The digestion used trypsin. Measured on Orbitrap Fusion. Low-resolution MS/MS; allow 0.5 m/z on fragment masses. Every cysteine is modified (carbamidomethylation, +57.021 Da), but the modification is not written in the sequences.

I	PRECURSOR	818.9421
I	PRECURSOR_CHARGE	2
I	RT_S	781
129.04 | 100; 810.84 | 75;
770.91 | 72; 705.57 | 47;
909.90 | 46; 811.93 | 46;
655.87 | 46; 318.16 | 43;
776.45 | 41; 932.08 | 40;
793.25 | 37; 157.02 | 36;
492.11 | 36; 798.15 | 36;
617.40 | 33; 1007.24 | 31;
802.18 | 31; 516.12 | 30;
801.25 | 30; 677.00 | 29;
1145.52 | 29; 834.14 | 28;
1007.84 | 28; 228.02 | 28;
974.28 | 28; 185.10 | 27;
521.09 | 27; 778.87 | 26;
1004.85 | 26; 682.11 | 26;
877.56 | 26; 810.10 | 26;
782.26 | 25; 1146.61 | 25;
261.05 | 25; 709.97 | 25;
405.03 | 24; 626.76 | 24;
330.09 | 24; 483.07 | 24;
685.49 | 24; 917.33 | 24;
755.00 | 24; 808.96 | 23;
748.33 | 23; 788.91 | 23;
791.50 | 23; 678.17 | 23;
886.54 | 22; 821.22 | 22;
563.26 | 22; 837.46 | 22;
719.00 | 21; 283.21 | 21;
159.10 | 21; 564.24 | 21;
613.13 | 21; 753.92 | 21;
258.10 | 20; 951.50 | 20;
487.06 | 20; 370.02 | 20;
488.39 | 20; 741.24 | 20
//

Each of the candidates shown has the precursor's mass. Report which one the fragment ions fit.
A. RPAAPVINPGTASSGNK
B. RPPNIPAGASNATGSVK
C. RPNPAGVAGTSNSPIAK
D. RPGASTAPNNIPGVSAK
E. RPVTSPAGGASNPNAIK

A, namely RPAAPVINPGTASSGNK. Match counts for b and y ions: 10 for A, 3 for B, 2 for C, 4 for D and 1 for E.

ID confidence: high
Annotated peaks: y2 at 261.05, y3 at 318.16, y4 at 405.03, y5 at 492.11, y6 at 563.26, y10 at 932.08, b7 at 705.57, b12 at 1145.52, a1 at 129.04, y9-NH3 or b8-H2O at 801.25, parent-H2O++ at 810.10, parent-NH3++ at 810.84, b12 isotope at 1146.61